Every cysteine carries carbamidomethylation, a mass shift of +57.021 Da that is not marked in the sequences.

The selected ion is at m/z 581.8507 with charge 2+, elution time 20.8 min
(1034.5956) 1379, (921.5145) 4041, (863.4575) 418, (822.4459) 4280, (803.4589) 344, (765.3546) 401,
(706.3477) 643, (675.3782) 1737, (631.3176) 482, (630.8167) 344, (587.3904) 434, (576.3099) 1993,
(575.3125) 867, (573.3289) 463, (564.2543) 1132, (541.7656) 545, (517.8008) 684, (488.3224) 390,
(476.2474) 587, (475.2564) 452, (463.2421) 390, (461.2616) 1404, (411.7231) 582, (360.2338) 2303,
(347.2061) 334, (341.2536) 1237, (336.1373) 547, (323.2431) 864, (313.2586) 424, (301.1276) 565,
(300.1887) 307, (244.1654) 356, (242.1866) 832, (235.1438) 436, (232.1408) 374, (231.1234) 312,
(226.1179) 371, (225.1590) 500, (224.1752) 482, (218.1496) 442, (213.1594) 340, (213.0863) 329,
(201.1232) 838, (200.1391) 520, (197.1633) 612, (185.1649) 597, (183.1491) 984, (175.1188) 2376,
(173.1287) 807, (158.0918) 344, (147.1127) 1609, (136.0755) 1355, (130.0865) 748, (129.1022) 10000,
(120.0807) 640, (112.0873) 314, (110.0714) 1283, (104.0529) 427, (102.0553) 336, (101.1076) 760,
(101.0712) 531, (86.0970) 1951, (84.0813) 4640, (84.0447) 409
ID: KLVFVTDKGR (near certain)
Elemental formula: C53H91N15O14
Theoretical neutral mass: 1161.6870 Da
Share of listed intensity explained: 58%
Assigned peaks:
- y1, 175.12
- y2, 232.14
- y3, 360.23
- y4, 475.26
- y5, 576.31
- y6, 675.38
- y7, 822.45
- y7²⁺, 411.72
- y8, 921.51
- y8²⁺, 461.26
- y9, 1034.60
- y9²⁺, 517.80
- b2, 242.19
- b3, 341.25
- b4, 488.32
- b5, 587.39
- b7, 803.46
- y1-NH3, 158.09
- b2-H2O, 224.18
- b2-NH3, 225.16
- b3-H2O, 323.24
- a1, 101.11
- a3, 313.26
- precursor-NH3²⁺, 573.33
- VT-CO internal, 173.13
- LV-CO internal, 185.16
- VT internal, 201.12
- LV internal, 213.16
- immonium K-NH3, 84.08
- immonium L/I, 86.10
- immonium R-NH3, 112.09
- immonium F, 120.08

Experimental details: The peptides come from proteins digested with trypsin.